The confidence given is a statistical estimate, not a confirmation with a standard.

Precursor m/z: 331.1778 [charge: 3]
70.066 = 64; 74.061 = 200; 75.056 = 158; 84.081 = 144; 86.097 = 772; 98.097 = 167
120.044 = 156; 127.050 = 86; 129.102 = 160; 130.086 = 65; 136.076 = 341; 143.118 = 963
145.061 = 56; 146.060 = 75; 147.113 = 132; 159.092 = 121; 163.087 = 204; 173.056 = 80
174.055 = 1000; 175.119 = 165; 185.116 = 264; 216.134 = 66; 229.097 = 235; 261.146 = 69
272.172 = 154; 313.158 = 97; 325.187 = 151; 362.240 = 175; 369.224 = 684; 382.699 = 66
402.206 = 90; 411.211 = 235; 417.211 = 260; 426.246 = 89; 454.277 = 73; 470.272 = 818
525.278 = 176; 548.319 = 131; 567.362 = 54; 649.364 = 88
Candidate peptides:
* [Carbamidomethyl]-IGDTWSKK (0.85)
Modified residues: carbamidomethylation on the N-terminus; Chemical formula: C44H70N12O14; Mass error: -1.9 ppm; Matched intensity: 38%; Bond coverage: 6 of 7; Protein: Fibronectin (FN1, P02751); Protein's organism: Homo sapiens; Neutral mass: 990.512 Da
Fragment matches: y1(2+) (74.061) | immonium K-17 (84.081) | immonium L/I (86.097) | y1-18 (129.102) | y1-17 (130.086) | a1 (143.118) | y1 (147.113) | immonium W (159.092) | y5(2+) (325.187) | y3 (362.240) | y6(2+) (382.699) | y7-18(2+) (402.206) | y7(2+) (411.211) | y4 (548.319) | y5 (649.364)

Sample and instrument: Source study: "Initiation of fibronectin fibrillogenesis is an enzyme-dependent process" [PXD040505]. The sample was sourced from Homo sapiens. The enzyme used for digestion was trypsin. Spectra were acquired by HCD fragmentation.